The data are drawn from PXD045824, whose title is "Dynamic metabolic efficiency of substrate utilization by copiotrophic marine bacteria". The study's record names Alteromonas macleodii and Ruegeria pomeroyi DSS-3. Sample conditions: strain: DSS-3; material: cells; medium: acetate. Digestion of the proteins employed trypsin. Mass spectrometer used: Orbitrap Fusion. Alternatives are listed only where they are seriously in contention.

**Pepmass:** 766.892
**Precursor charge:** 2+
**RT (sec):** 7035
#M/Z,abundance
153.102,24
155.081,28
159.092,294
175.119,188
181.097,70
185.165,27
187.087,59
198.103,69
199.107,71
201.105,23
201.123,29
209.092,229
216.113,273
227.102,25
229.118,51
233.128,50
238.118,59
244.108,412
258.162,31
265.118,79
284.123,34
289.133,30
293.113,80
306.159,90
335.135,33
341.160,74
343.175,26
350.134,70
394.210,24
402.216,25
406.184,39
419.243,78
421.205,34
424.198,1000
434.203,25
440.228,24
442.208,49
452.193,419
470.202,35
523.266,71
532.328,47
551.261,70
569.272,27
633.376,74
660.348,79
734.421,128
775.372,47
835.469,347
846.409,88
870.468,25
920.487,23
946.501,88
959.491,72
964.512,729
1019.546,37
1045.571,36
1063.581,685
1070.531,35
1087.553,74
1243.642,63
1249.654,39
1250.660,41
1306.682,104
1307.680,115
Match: EPGWVETTTLLMR
Est. probability: 99%
Not ruled out: -
Modified residues: none | Calculated mass: 1531.7705 Da | Explained intensity: 68% | Bond coverage: 11 of 12 | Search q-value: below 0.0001 | From protein: Fructose-1,6-bisphosphatase (glpX, Q5LSN4) | Protein positions: 290-302 | Protein's organism: Ruegeria pomeroyi | Order taken from the database: E1-P2
Peak annotations:
internal-PG 155.081
imm W 159.092
y1 175.119
a2 199.107
internal-VE-28 201.123
b2-18 209.092
internal-GW-28 216.113
b2 227.102
internal-VE 229.118
internal-GW 244.108
b3 284.123
y2-17 289.133
y2 306.159
internal-PGW 341.160
internal-GWV 343.175
y3-17 402.216
y3 419.243
internal-PGWV 440.228
a4 442.208
b4-18 452.193
b4 470.202
y4 532.328
b5-18 551.261
b5 569.272
y5 633.376
y6 734.421
y7 835.469
y8-18 946.501
y8 964.512
y9-18 1045.571
y9 1063.581
y10 1249.654
y10 M+1 1250.660
y11 1306.682
y11 M+1 1307.680